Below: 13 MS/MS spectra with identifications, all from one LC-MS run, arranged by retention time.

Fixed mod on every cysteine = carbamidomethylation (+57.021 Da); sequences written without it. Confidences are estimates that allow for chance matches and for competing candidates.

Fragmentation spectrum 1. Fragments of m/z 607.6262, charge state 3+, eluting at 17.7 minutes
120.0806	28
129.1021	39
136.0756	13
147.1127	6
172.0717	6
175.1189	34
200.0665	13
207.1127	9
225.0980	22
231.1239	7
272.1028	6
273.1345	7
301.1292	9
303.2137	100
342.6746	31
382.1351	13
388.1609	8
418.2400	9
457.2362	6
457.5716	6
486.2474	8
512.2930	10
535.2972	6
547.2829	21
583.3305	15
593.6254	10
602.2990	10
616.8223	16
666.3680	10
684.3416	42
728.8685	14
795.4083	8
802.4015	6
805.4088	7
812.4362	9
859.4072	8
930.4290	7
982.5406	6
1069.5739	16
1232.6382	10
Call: [Carbamyl]-SSFSHYSGLKHEDKR (confident)
Theoretical neutral mass: 1819.8602 Da
Error: -1.9 ppm
Matched intensity: 72%
Stretches of unproven order: S1-S2, S4-H5, G8-L9
Peaks accounted for:
ion	m/z
y1 +R	175.1189
y2 +K	303.2137
y3 +D	418.2400
y4 +E	547.2829
y5 +H	684.3416
y5++	342.6746
y6 +K	812.4362
y8 +GL	982.5406
y9 +S	1069.5739
y10 +Y	1232.6382
y10++	616.8223
y12++ +SH	728.8685
y12+++	486.2474
y13++ +F	802.4015
y6-NH3	795.4083
b2-H2O	200.0665
internal-SH	225.0980
internal-HY-CO	273.1345
internal-HY	301.1292
internal-HED	382.1351
internal-SHY	388.1609
immonium F	120.0806
immonium Y	136.0756

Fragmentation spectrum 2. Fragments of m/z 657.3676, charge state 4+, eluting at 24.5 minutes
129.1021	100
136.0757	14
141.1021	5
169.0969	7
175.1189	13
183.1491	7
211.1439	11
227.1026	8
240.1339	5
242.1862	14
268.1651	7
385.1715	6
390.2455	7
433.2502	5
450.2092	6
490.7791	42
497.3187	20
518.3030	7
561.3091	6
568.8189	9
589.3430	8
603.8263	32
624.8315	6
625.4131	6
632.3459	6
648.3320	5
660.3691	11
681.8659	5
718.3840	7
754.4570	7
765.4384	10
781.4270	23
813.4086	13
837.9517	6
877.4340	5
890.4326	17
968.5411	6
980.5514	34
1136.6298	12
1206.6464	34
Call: [Carbamyl]-LKPATDKDGKPLLPEPEEKPKPR (fairly confident)
Theoretical neutral mass: 2625.4490 Da
Error: -2.9 ppm
Matched intensity: 70%
Stretches of unproven order: L1-K2, P3-K10, P11-L12, P14-E15, P16-E17, P20-P22
Peaks accounted for:
ion	m/z
y1 +R	175.1189
y4 +PKP	497.3187
y5 +K	625.4131
y6 +E	754.4570
y8 +PE	980.5514
y8++	490.7791
y10 +PE	1206.6464
y10++	603.8263
y11++ +L	660.3691
y13++ +PL	765.4384
y21+++	781.4270
y7-H2O++	433.2502
b2-NH3	268.1651
a1	129.1021
internal-PA-CO	141.1021
internal-PA	169.0969
internal-PL-CO	183.1491
internal-PL	211.1439
internal-PE	227.1026
internal-PATD	385.1715

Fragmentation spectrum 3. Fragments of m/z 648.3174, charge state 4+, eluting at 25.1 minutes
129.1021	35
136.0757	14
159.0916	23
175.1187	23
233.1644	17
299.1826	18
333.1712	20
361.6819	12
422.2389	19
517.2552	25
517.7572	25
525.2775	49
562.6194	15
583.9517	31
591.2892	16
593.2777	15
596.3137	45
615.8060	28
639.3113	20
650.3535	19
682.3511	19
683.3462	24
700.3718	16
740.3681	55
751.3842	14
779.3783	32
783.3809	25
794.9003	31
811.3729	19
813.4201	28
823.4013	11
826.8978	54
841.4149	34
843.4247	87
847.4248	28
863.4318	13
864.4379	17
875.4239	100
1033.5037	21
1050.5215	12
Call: RAAPEASGTPSSDAVSRLEEEM[Oxidation]RK (fairly confident)
Theoretical neutral mass: 2589.2453 Da
Error: -1.9 ppm
Matched intensity: 64%
Stretches of unproven order: R1-A3, P4-E5, S12-D13, A14-K24
Peaks accounted for:
ion	m/z
y11++	682.3511
y13++ +SD	783.3809
y14++ +S	826.8978
y15++ +P	875.4239
y15+++	583.9517
b3 +RAA	299.1826
b5 +PE	525.2775
b6 +A	596.3137
b7 +S	683.3462
b8 +G	740.3681
b9 +T	841.4149
y1-H2O	129.1021
y11-CH4SO++	650.3535
y13-CH4SO++	751.3842
y14-CH4SO++	794.9003
y15-CH4SO++	843.4247
b7-H2O++	333.1712
b8-H2O++	361.6819
b9-H2O	823.4013
a9	813.4201

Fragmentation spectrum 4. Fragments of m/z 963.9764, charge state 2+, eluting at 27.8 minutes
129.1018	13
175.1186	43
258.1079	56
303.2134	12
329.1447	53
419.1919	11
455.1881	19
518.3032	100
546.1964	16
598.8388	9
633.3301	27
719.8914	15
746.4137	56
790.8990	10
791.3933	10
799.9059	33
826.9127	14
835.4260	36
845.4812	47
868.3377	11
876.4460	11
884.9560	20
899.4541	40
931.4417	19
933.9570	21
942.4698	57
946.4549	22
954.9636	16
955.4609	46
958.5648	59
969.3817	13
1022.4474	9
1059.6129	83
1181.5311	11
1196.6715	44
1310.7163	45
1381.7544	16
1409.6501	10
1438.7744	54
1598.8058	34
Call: [Carbamyl]-DVACGANHTLVLDSQKR (confident)
Theoretical neutral mass: 1925.9378 Da
Error: +0.3 ppm
Matched intensity: 83%
Stretches of unproven order: S14-Q15
Peaks accounted for:
ion	m/z
y1 +R	175.1186
y2 +K	303.2134
y4 +SQ	518.3032
y5 +D	633.3301
y6 +L	746.4137
y7 +V	845.4812
y8 +L	958.5648
y9 +T	1059.6129
y10 +H	1196.6715
y10++	598.8388
y11 +N	1310.7163
y12 +A	1381.7544
y13 +G	1438.7744
y13++	719.8914
y14 +C	1598.8058
y14++	799.9059
y15++ +A	835.4260
y16++ +V	884.9560
b2 +[Carbamyl]-DV	258.1079
b3 +A	329.1447
b5 +CG	546.1964
b8 +ANH	868.3377
b9 +T	969.3817
b11 +LV	1181.5311
b13 +LD	1409.6501
y14-H2O++	790.8990
y14-NH3++	791.3933
y15-NH3++	826.9127
y16-NH3++	876.4460
parent-H2O++	954.9636
parent-NH3++	955.4609

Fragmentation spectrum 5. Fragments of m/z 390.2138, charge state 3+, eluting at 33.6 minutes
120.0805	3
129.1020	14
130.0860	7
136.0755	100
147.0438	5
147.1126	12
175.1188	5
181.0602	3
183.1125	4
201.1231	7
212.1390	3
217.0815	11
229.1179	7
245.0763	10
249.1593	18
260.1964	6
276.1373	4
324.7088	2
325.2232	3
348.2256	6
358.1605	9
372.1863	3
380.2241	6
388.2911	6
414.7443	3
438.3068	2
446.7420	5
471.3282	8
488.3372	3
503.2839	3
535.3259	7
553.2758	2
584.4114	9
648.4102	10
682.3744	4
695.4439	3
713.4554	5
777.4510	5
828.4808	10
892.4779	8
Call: YLDELM[Oxidation]KLK (confident)
Theoretical neutral mass: 1167.6209 Da
Error: -1.2 ppm
Matched intensity: 85%
Stretches of unproven order: none
Peaks accounted for:
ion	m/z
y1 +K	147.1126
y2 +L	260.1964
y3 +K	388.2911
y4 +M[Oxidation]	535.3259
y5 +L	648.4102
y5++	324.7088
y6 +E	777.4510
y7 +D	892.4779
y7++	446.7420
y8++ +L	503.2839
y1-H2O	129.1020
y1-NH3	130.0860
y4-CH4SO	471.3282
y5-CH4SO	584.4114
y6-CH4SO	713.4554
y6-H2O++	380.2241
y7-CH4SO	828.4808
y7-CH4SO++	414.7443
a2	249.1593
internal-LD-CO	201.1231
internal-DE-CO	217.0815
internal-LD	229.1179
internal-DE	245.0763
internal-M[Oxidation]K	276.1373
internal-LDE	358.1605
immonium Y	136.0755

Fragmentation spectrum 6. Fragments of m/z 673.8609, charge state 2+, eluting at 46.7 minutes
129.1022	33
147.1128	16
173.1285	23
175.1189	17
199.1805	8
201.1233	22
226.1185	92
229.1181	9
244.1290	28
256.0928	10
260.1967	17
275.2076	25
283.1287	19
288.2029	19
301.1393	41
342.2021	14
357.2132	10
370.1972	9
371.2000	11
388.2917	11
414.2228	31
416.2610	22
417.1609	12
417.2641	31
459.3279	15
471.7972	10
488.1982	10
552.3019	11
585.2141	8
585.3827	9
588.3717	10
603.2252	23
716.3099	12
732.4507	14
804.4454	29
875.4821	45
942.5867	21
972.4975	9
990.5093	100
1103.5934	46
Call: [Carbamyl]-SLLDASEEAIKK (confident)
Theoretical neutral mass: 1345.7089 Da
Error: -1.2 ppm
Matched intensity: 60%
Stretches of unproven order: S1-L2, S6-E7
Peaks accounted for:
ion	m/z
y1 +K	147.1128
y2 +K	275.2076
y3 +I	388.2917
y4 +A	459.3279
y5 +E	588.3717
y7 +SE	804.4454
y8 +A	875.4821
y9 +D	990.5093
y10 +L	1103.5934
y10++	552.3019
b2 +[Carbamyl]-SL	244.1290
b3 +L	357.2132
y1-H2O	129.1022
y9-H2O	972.4975
b2-H2O	226.1185
internal-LD-CO	201.1233
internal-LD	229.1181
internal-LLD	342.2021
internal-ASEE	417.1609

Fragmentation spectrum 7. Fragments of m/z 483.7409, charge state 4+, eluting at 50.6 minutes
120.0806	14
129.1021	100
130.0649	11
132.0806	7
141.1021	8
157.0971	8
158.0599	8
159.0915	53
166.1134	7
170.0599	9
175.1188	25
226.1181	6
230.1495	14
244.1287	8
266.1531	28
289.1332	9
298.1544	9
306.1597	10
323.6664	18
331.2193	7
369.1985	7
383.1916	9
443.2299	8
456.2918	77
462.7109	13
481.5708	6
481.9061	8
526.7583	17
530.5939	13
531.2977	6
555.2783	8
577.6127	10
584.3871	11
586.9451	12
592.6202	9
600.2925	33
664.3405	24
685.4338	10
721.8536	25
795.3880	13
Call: [Carbamyl]-IWFDKFKYDDAERR (confident)
Theoretical neutral mass: 1930.9326 Da
Error: +1.0 ppm
Matched intensity: 65%
Stretches of unproven order: Y8-D9, A11-E12
Peaks accounted for:
ion	m/z
y1 +R	175.1188
y2 +R	331.2193
y2++	166.1134
y4 +AE	531.2977
y4++	266.1531
y5++ +D	323.6664
y7++ +YD	462.7109
y8++ +K	526.7583
y9++ +F	600.2925
y10++ +K	664.3405
y10+++	443.2299
y11++ +D	721.8536
y11+++	481.5708
y12++ +F	795.3880
y12+++	530.5939
y13+++ +W	592.6202
b1 +[Carbamyl]-I	157.0971
a1	129.1021
internal-DK	244.1287
immonium F	120.0806
immonium W	159.0915
y11+++ isotope	481.9061

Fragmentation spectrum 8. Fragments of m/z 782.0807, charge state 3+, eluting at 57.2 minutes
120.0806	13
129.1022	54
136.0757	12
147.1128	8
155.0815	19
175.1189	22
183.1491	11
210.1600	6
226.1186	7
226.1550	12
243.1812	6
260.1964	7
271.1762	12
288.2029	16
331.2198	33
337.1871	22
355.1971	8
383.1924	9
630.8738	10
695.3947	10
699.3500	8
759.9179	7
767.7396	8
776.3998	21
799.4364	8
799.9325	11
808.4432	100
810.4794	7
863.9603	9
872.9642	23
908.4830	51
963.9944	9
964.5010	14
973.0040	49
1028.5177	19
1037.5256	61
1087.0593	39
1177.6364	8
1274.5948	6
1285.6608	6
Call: [Carbamyl]-KVEEAEPEEFVVEKVLDRR (confident)
Theoretical neutral mass: 2343.2070 Da
Error: +5.6 ppm
Matched intensity: 70%
Stretches of unproven order: F10-D17
Peaks accounted for:
ion	m/z
y1 +R	175.1189
y2 +R	331.2198
y10++	630.8738
y11++ +E	695.3947
y12++ +E	759.9179
y13++ +P	808.4432
y14++ +E	872.9642
y15++ +A	908.4830
y16++ +E	973.0040
y17++ +E	1037.5256
y18++ +V	1087.0593
b2 +[Carbamyl]-KV	271.1762
y13-H2O++	799.4364
y13-NH3++	799.9325
y14-H2O++	863.9603
y16-H2O++	963.9944
y17-H2O++	1028.5177
b3-NH3	383.1924
a2	243.1812
parent-NH3+++	776.3998
immonium F	120.0806
y16-H2O++ isotope	964.5010

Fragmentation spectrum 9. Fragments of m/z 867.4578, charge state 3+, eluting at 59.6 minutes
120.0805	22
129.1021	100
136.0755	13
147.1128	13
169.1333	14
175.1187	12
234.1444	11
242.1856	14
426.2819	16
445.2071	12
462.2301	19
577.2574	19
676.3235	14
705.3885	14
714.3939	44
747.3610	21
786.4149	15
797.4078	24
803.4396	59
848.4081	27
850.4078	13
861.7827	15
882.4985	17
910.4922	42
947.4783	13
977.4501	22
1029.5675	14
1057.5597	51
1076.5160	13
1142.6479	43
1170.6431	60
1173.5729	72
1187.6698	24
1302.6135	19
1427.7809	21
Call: [Carbamyl]-ILRPGGCLFLKEPVETAVDNNSK (confident)
Theoretical neutral mass: 2599.3428 Da
Error: +3.4 ppm
Matched intensity: 82%
Stretches of unproven order: I1-R3, P4-C7
Peaks accounted for:
ion	m/z
y1 +K	147.1128
y2 +S	234.1444
y4 +NN	462.2301
y5 +D	577.2574
y6 +V	676.3235
y7 +A	747.3610
y8 +T	848.4081
y9 +E	977.4501
y10 +V	1076.5160
y11 +P	1173.5729
y12 +E	1302.6135
b3 +[Carbamyl]-ILR	426.2819
b7	797.4078
b8 +L	910.4922
b9 +F	1057.5597
b10 +L	1170.6431
b12 +KE	1427.7809
b12++	714.3939
y4-NH3	445.2071
b12-H2O++	705.3885
a1	129.1021
a2	242.1856
a8	882.4985
a9	1029.5675
a10	1142.6479
parent-NH3+++	861.7827
immonium F	120.0805

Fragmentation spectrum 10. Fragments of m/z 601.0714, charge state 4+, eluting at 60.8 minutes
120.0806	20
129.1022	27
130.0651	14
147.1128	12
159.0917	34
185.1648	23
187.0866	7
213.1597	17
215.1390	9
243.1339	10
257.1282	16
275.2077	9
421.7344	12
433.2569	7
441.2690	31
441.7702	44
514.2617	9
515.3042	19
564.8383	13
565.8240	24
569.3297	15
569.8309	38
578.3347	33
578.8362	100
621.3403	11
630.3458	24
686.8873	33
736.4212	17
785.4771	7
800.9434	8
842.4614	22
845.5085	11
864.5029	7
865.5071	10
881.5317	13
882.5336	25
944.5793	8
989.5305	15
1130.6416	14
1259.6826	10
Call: [Carbamyl]-NKEVTWEVLEGEVEKEALKK (confident)
Theoretical neutral mass: 2400.2537 Da
Error: +1.2 ppm
Matched intensity: 32%
Stretches of unproven order: N1-V4, T5-W6, G11-E12, E14-L18
Peaks accounted for:
ion	m/z
y1 +K	147.1128
y2 +K	275.2077
y7	845.5085
y8 +V	944.5793
y10 +GE	1130.6416
y10++	565.8240
y11 +E	1259.6826
y11++	630.3458
y12++ +L	686.8873
y13++ +V	736.4212
y14++ +E	800.9434
b4	514.2617
y1-H2O	129.1022
y11-H2O++	621.3403
immonium W	159.0917

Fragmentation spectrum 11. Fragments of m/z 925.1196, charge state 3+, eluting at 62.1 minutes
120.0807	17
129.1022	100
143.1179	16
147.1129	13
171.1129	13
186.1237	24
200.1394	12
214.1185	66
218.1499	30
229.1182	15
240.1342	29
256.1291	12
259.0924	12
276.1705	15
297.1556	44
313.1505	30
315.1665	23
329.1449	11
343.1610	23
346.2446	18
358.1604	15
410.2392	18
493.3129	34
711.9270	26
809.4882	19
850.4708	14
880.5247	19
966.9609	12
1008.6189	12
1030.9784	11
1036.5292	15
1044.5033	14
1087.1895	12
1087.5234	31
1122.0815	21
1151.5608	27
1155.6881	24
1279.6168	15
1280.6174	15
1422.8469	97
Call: [Carbamyl]-AVEEKIEWLESHQDADIEDFKAK (confident)
Theoretical neutral mass: 2772.3243 Da
Error: +4.6 ppm
Matched intensity: 52%
Stretches of unproven order: A1-V2, E4-K5, E7-H12, A15-D16, I17-D19
Peaks accounted for:
ion	m/z
y1 +K	147.1129
y2 +A	218.1499
y3 +K	346.2446
y4 +F	493.3129
y7 +IED	850.4708
y9 +AD	1036.5292
y10 +D	1151.5608
y11 +Q	1279.6168
y17++	1030.9784
y18++ +I	1087.5234
y21++ +EEK	1280.6174
b2 +[Carbamyl]-AV	214.1185
b3 +E	343.1610
y1-H2O	129.1022
y2-H2O	200.1394
a2	186.1237
a3	315.1665
internal-VEE	358.1604
immonium F	120.0807

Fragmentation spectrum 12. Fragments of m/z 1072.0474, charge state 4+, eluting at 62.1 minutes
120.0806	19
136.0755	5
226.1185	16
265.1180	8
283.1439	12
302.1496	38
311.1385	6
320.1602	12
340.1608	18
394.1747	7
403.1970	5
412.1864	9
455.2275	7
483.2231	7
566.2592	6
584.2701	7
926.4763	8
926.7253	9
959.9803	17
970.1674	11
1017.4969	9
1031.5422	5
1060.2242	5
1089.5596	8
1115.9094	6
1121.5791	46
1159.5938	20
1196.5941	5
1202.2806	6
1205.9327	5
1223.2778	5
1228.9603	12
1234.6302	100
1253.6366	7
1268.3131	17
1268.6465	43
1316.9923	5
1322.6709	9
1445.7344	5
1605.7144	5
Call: ATFYTPQNPSSLAPAPLRPLEDREQLYSTILSHQCQR (fairly confident)
Theoretical neutral mass: 4284.1386 Da
Error: +5.1 ppm
Matched intensity: 84%
Stretches of unproven order: A1-F3, P9-S10, S11-E21, R23-R37
Peaks accounted for:
ion	m/z
y15++	959.9803
y16++ +D	1017.4969
y27+++	1060.2242
y29+++ +PS	1121.5791
y30+++ +N	1159.5938
y31+++ +Q	1202.2806
y32+++ +P	1234.6302
y33+++ +T	1268.3131
y34+++ +Y	1322.6709
b3 +ATF	320.1602
b4 +Y	483.2231
b5 +T	584.2701
y24-NH3++	1445.7344
b3-H2O	302.1496
b5-H2O	566.2592
b23-NH3++	1253.6366
a4	455.2275
internal-PQ	226.1185
internal-YT	265.1180
internal-FY-CO	283.1439
internal-FY	311.1385
internal-PQN	340.1608
internal-TFY-H2O	394.1747
internal-TFY	412.1864
immonium F	120.0806
immonium Y	136.0755
y33+++ isotope	1268.6465

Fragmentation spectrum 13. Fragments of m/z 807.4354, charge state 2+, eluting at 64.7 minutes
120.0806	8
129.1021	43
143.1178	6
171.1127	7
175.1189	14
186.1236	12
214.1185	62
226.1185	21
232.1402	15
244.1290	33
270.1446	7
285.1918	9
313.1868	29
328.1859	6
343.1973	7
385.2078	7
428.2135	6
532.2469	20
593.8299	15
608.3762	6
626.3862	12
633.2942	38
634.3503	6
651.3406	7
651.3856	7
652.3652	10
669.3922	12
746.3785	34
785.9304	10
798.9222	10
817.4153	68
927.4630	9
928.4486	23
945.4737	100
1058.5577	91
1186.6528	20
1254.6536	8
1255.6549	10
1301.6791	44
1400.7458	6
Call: [Carbamyl]-GLVDKLQALTGNEGR (confident)
Theoretical neutral mass: 1612.8533 Da
Error: +1.8 ppm
Matched intensity: 82%
Stretches of unproven order: G1-L2, G11-E13
Peaks accounted for:
ion	m/z
y1 +R	175.1189
y2 +G	232.1402
y5 +GNE	532.2469
y6 +T	633.2942
y7 +L	746.3785
y8 +A	817.4153
y9 +Q	945.4737
y10 +L	1058.5577
y11 +K	1186.6528
y11++	593.8299
y12 +D	1301.6791
y12++	651.3406
y13 +V	1400.7458
b2 +[Carbamyl]-GL	214.1185
b3 +V	313.1868
b4 +D	428.2135
b6 +KL	669.3922
y9-H2O	927.4630
y9-NH3	928.4486
b6-H2O	651.3856
b6-NH3	652.3652
a2	186.1236
a3	285.1918
parent-NH3++	798.9222
internal-DK	244.1290
internal-LVD	328.1859
internal-VDK	343.1973

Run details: Sampled organism(s): Homo sapiens. Conditions of this sample: clinical group: histologically normal; time: adult; material: natural killer cells; extract: basic reversed-phase peptide fractionation; method: basic reversed-phase fractionation, LTQ Orbitrap Elite; fraction: 25. For digestion, trypsin was used. Fragmentation was done with HCD.